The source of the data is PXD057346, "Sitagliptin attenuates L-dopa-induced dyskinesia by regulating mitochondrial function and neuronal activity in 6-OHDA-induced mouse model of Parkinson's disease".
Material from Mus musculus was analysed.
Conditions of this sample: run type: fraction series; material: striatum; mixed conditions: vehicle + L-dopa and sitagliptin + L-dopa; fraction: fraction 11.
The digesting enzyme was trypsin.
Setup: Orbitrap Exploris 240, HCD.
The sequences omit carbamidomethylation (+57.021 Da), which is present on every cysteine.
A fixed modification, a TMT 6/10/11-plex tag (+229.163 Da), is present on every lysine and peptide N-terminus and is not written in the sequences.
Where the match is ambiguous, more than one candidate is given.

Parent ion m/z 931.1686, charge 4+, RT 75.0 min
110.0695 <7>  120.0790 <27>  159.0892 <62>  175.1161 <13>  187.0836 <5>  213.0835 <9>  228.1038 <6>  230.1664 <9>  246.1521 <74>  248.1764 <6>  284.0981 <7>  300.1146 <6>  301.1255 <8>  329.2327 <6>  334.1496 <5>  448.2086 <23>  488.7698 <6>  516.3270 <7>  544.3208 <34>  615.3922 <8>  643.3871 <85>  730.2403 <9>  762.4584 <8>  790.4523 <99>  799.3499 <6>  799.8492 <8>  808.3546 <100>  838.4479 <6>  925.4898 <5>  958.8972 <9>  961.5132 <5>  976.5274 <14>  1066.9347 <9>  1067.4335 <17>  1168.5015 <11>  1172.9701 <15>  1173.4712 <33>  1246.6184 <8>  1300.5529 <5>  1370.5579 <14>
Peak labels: 120.0790 -> F immonium; 159.0892 -> W immonium; 175.1161 -> y1; 213.0835 -> internal PD; 230.1664 -> tag ion; 246.1521 -> y2; 300.1146 -> internal PDS; 301.1255 -> internal WN; 329.2327 -> b1; 334.1496 -> internal FW; 448.2086 -> y4; 516.3270 -> a4; 544.3208 -> b4; 615.3922 -> a5; 643.3871 -> b5; 762.4584 -> a6; 790.4523 -> b6; 799.3499 -> y15-H2O^2+; 799.8492 -> y15-NH3^2+; 808.3546 -> y15^2+; 958.8972 -> y18^2+; 976.5274 -> b7; 1066.9347 -> y20^2+; 1067.4335 -> y20^2+ M+1; 1172.9701 -> y22^2+; 1173.4712 -> y22^2+ M+1; 1246.6184 -> b10-H2O; 1300.5529 -> y12-NH3
Sequence: VSGAVFWNSSLPDSEGEDPSNPERETAADSDAR, high, 90%
Modified residues: only the fixed ones; Error: -14.1 ppm; Cleavages seen: 12 of 32; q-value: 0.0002; Protein match: Sulfonylurea receptor-1 (SUR-1, Q9Z2P2); Measured neutral mass: 3720.645 Da